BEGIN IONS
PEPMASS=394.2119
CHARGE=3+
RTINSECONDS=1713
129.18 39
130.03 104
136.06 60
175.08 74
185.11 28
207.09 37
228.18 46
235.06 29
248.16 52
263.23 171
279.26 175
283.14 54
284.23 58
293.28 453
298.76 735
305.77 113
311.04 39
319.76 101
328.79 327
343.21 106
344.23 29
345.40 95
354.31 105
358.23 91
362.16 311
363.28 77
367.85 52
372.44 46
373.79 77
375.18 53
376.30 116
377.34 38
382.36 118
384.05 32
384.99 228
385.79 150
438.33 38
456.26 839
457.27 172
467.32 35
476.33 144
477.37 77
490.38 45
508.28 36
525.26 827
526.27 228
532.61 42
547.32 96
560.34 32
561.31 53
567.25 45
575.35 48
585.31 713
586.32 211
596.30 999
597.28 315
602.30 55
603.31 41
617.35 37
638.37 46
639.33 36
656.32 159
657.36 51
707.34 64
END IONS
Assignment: KVDLEAYNTK, secure
Modified residues: none
Formula: C52H85N13O18
Theoretical neutral mass: 1179.6136 Da
Error: +0.3 ppm
Explained intensity: 73%
Backbone bonds with an ion: 7 of 9
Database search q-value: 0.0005
Residues the ladder does not order: K1-V2, T9-K10
Peak identities: y5 at 596.30, b4 at 456.26, y4 at 525.26, y5^2 at 298.76, b5 at 585.31, b5^2 at 293.28, b6^2 at 328.79, y5+i at 597.28, y3 at 362.16, y4+i at 526.27, b5+i at 586.32, b4+i at 457.27, y4^2 at 263.23, b6 at 656.32, b3 at 343.21, y6-H2O^2 at 354.31, y1-NH3 at 130.03, b6-H2O^2 at 319.76, imm Y at 136.06, y2 at 248.16, b6+i at 657.36, b2 at 228.18, b6-H2O at 638.37, b5-H2O at 567.25, b8^2 at 467.32

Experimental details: Protease for the digest: trypsin. MS/MS on LTQ Orbitrap Velos, fragmentation by CID. Low-resolution MS/MS; allow 0.5 m/z on fragment masses.